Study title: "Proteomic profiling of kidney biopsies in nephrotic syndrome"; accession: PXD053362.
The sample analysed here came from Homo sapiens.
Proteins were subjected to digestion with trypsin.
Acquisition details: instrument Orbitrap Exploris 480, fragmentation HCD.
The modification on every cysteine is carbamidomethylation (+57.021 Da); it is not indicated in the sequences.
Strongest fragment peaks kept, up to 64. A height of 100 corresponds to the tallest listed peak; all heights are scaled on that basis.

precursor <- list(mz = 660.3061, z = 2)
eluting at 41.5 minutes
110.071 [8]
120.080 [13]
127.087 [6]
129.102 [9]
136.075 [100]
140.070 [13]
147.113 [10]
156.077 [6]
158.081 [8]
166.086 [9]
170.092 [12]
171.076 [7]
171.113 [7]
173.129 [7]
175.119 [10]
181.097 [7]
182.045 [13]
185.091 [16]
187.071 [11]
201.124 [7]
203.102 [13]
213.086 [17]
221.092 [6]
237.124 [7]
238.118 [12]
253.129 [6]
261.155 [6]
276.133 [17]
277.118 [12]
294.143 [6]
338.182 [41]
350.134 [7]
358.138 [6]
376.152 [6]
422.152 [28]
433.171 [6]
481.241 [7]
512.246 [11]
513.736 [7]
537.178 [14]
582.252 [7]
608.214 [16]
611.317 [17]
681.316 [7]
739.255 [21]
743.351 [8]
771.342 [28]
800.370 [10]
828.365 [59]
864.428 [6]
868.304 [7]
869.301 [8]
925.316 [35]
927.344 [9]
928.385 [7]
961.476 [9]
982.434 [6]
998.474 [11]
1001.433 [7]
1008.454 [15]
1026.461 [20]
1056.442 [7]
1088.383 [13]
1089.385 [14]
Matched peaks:
120.080,Imm-F
166.086,y1
276.133,y2-H2O
277.118,y2-NH3
294.143,y2
512.246,b4
513.736,b9^2+
611.317,b5
743.351,a6
771.342,b6
800.370,a7
828.365,b7
998.474,a9
1008.454,b9-H2O
1026.461,b9
Likeliest peptide: RPEEVCGPTQF
Confidence: 0.99
Next best: none close
PTMs: only the fixed ones
Theoretical neutral mass: 1318.5976 Da
Precursor error: +0.0 ppm
Explained intensity: 28%
Bond coverage: 6 of 10
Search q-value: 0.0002
Protein's organism: Homo sapiens
Observed mass: 1318.598 Da
Specificity: one end was not made by the enzyme
Order not shown by the fragments: R1-E4, P8-T9